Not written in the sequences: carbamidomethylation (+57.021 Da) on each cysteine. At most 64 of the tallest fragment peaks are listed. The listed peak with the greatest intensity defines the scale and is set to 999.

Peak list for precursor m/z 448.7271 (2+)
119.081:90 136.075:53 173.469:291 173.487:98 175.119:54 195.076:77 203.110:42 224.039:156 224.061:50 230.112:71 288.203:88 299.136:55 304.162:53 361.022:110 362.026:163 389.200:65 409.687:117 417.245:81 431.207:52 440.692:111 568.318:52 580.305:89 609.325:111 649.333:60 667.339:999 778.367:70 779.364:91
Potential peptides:
* TQSYLER - 99%
Monoisotopic mass: 895.4399 Da | Matched intensity: 49% | Backbone bonds with an ion: 5 of 6 | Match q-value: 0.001 | Order not shown by the fragments: T1-Q2
Identified fragments: y1+ = 175.119, y2+ = 304.162, y3+ = 417.245, y4+ = 580.305, y5+ = 667.339, b2+ = 230.112, y5-H2O+ = 649.333, y6-NH3+ = 778.367, y6-H2O++ = 389.200, b3-H2O+ = 299.136, imm. Y = 136.075

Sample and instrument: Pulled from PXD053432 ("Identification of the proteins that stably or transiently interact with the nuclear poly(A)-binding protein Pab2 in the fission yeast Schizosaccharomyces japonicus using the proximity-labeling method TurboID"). Biological source: Schizosaccharomyces japonicus. Experimental condition: material: vegetative cells; genotype: parental strain (untagged); treatment: no bait (parental control); extract: streptavidin enrichment of biotinylated proteins. Proteins were digested with trypsin. Acquired on Orbitrap Fusion with HCD.